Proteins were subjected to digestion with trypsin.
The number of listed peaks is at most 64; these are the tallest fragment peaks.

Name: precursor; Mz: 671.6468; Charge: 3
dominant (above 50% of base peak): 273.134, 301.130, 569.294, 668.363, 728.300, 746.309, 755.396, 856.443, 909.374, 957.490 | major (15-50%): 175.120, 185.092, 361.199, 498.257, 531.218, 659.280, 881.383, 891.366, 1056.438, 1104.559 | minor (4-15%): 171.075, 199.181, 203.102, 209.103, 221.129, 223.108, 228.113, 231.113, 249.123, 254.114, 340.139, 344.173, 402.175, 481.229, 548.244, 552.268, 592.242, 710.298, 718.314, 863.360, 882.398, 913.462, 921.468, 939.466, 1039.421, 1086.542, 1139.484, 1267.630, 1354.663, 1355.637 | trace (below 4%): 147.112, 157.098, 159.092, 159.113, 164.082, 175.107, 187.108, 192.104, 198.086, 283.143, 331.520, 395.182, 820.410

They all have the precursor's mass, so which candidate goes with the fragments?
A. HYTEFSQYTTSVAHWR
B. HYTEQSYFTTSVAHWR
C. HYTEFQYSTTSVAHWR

B, i.e. HYTEQSYFTTSVAHWR. b and y ions with a match: 12 for A, 18 for B and 12 for C.

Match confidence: 99%
What each peak is: 159.09 (imm W) | 159.11 (SV-CO internal) | 175.11 (TT-CO internal) | 175.12 (y1) | 185.09 (TT-H2O internal) | 187.11 (SV internal) | 203.10 (TT internal) | 209.10 (AH internal) | 221.13 (FT-CO internal) | 231.11 (FT-H2O internal) | 249.12 (FT internal) | 273.13 (a2) | 301.13 (b2) | 344.17 (y2-NH3) | 361.20 (y2) | 395.18 (AHW internal) | 402.18 (b3) | 481.23 (y3-NH3) | 498.26 (y3) | 531.22 (b4) | 552.27 (y4-NH3) | 569.29 (y4) | 659.28 (b5) | 668.36 (y5) | 718.31 (a6) | 728.30 (b6-H2O) | 746.31 (b6) | 755.40 (y6) | 856.44 (y7) | 881.38 (a7) | 891.37 (b7-H2O) | 909.37 (b7) | 957.49 (y8) | 1039.42 (b8-NH3) | 1056.44 (b8) | 1086.54 (y9-H2O) | 1104.56 (y9) | 1139.48 (b9-H2O) | 1267.63 (y10) | 1354.66 (y11)